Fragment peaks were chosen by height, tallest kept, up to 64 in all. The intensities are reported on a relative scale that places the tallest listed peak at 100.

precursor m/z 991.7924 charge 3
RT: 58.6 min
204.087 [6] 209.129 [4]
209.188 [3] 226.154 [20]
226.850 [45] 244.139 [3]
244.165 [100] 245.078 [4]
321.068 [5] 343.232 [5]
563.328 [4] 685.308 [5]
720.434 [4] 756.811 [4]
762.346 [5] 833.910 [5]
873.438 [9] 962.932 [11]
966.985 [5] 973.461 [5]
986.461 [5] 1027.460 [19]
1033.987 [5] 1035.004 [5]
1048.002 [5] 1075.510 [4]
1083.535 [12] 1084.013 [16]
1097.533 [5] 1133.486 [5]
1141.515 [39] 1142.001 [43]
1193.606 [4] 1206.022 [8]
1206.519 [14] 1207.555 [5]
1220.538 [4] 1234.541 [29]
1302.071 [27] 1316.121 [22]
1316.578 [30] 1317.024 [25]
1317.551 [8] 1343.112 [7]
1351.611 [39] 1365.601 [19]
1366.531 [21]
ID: C(cam)C(cam)TDSLAERRPC(cam)FSALELDEGYVPK (prob. 90%)
Modifications: carbamidomethylation on C1, carbamidomethylation on C2 and carbamidomethylation on C12; Molecular formula: C125H197N35O43S3; Calculated mass: 2972.3467 Da; Precursor mass error: +2.9 ppm; Bond coverage: 9 of 24; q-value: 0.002; Protein match: Albumin (ALB, P35747); Order not shown by the fragments: T3-A7, E8-L16, L18-D19, P24-K25
Fragment assignments:
226.15	y2-H2O
244.17	y2
321.07	b2
343.23	y3
563.33	y5
962.93	b16++
1027.46	b17++
1083.54	y18++
1141.52	b19++
1206.02	b20++
1206.52	b20++ 13C
1234.54	b21++
1365.60	b23++

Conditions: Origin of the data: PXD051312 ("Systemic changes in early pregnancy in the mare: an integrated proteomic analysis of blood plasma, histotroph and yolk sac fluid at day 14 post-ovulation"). This sample is of Equus caballus origin. The study examines systemic proteome changes in early equine pregnancy by comparing blood plasma from pregnant and non-pregnant Thoroughbred mares at day 14 after ovulation. Plasma results were aligned with proteomes of uterine fluid (histotroph) and conceptus yolk sac fluid from 14-day pregnant mares. Recorded for this sample: health: non-pregnant; time: day 14 post-ovulation. Proteolysis: trypsin. The method of fragmentation was HCD.